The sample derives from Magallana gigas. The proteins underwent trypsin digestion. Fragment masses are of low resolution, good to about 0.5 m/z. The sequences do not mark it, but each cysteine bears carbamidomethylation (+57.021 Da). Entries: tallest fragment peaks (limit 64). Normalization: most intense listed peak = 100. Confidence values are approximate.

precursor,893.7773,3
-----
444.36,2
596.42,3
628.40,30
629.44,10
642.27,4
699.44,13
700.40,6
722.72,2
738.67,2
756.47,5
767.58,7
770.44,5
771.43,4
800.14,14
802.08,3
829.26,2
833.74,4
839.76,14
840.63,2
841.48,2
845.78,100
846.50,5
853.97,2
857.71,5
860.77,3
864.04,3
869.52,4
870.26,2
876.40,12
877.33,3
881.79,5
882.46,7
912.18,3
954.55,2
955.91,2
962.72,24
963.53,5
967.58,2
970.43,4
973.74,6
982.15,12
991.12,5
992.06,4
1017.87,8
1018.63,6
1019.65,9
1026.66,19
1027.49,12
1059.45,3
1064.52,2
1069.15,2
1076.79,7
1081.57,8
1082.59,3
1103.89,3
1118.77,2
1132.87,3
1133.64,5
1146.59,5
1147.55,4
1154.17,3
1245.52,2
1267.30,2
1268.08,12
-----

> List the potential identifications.
#1 VSEVLNNPNNPQNLSDSSAAPSPSLK [firm]

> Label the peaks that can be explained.
628.40 is y6 | 962.72 is y19++ | 1026.66 is b20++ | 800.14 is y16++ | 699.44 is y7 | 982.15 is b19-H2O++ | 629.44 is y6 M+1 | 1019.65 is y20++ | 1081.57 is b10 | 700.40 is y7 M+1 | 1146.59 is y12 | 756.47 is b7 | 770.44 is y8 | 1147.55 is y12 M+1 | 1082.59 is b10 M+1 | 967.58 is b9 | 444.36 is y4 | 1064.52 is b10-NH3

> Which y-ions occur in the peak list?
y4, y6, y7, y8, y12, y16, y19 and y20.